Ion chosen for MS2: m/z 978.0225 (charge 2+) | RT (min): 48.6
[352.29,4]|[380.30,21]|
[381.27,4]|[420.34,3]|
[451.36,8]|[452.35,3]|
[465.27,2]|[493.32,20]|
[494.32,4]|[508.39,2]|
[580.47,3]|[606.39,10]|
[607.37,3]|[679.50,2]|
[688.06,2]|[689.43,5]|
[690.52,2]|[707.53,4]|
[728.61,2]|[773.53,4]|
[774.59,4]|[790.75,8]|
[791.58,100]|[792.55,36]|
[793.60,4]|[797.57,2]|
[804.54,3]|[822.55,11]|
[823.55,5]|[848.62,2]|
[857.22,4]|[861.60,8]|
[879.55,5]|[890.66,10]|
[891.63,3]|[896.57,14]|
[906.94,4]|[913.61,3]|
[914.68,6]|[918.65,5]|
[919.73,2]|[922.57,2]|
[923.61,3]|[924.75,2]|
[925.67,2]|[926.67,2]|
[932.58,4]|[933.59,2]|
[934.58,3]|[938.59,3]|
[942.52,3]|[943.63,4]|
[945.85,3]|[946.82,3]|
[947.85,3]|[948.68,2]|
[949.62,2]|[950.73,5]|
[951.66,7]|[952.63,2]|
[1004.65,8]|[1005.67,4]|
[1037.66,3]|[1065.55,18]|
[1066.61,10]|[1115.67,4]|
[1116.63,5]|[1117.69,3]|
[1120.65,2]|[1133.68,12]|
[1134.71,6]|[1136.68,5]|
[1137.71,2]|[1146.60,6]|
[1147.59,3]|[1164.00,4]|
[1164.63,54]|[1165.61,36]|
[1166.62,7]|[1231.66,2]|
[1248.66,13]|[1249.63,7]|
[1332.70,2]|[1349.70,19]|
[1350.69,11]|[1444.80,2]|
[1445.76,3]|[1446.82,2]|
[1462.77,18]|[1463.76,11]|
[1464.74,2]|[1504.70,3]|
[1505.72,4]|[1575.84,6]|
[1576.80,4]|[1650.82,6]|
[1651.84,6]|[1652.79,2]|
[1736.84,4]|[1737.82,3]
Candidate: (+42.01)-SLHILTDENVPNEK(+304.21) (0.99)
Mods: acetylation on the N-terminus and an iTRAQ 8-plex tag on K14
From protein: Transforming, acidic coiled-coil containing protein 3, isoform CRA_a (Tacc3, A6IK54)
Position in protein: 2-15
Measured neutral mass: 1954.030 Da
Order not shown by the fragments: S1-H3, P11-N12
Assignments: 352.29 a3+ | 380.30 b3+ | 381.27 b3+ 13C | 451.36 y1+ | 452.35 y1+ 13C | 465.27 a4+ | 493.32 b4+ | 494.32 b4+ 13C | 580.47 y2+ | 606.39 b5+ | 607.37 b5+ 13C | 679.50 a6+ | 689.43 b6-H2O+ | 690.52 b6-H2O+ 13C | 707.53 b6+ | 773.53 y4-H2O+ | 791.58 y4+ | 792.55 y4+ 13C | 804.54 b7-H2O+ | 822.55 b7+ | 823.55 b7+ 13C | 890.66 y5+ | 891.63 y5+ 13C | 951.66 b8+ | 952.63 b8+ 13C | 1004.65 y6+ | 1005.67 y6+ 13C | 1065.55 b9+ | 1066.61 b9+ 13C | 1115.67 y7-H2O+ | 1116.63 y7-NH3+ | 1117.69 y7-NH3+ 13C | 1133.68 y7+ | 1134.71 y7+ 13C | 1136.68 a10+ | 1146.60 b10-H2O+ | 1164.63 b10+ | 1165.61 b10+ 13C | 1231.66 y8-NH3+ | 1248.66 y8+ | 1249.63 y8+ 13C | 1332.70 y9-NH3+ | 1349.70 y9+ | 1350.69 y9+ 13C | 1444.80 y10-H2O+ | 1445.76 y10-NH3+ | 1446.82 y10-NH3+ 13C | 1462.77 y10+ | 1463.76 y10+ 13C | 1504.70 b13+ | 1505.72 b13+ 13C | 1575.84 y11+ | 1576.80 y11+ 13C

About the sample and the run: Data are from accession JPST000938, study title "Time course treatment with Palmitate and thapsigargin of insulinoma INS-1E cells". organism=Rattus rattus. Recorded for this sample: material: INS-1E insulinoma cells; strain: INS-1E. Proteolysis: trypsin. Fragment spectra were generated by CID and measured on LTQ Orbitrap Velos. Fragment masses are of low resolution, good to about 0.5 m/z.